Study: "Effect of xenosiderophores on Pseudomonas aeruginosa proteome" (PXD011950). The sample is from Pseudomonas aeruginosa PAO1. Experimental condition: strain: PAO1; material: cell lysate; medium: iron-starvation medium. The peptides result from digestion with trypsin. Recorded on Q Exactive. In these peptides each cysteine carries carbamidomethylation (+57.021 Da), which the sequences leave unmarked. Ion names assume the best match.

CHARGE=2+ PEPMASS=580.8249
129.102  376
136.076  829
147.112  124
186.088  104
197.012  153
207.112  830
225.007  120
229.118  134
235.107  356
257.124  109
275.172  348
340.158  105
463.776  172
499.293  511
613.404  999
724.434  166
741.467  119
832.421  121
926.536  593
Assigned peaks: 147.112 is y1 +K, 275.172 is y3 +GA, 613.404 is y6 +PLK, 741.467 is y7 +Q, 926.536 is y9 +GQ, 463.776 is y9^2, 499.293 is y10^2 +A, 235.107 is b2 +YA, 129.102 is y1-18, 724.434 is y7-17, 207.112 is a2, 186.088 is int(GQ), 257.124 is int(QQ), 136.076 is imm. Y
Matches: {"YAGQQPLKGAK": "high, 99%"}
PTMs: none; Molecular formula: C52H85N15O15; Calculated mass: 1159.6350 Da; Mass error: +0.2 ppm; Matched intensity: 90%; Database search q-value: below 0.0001; Precursor neutral mass: 1159.635 Da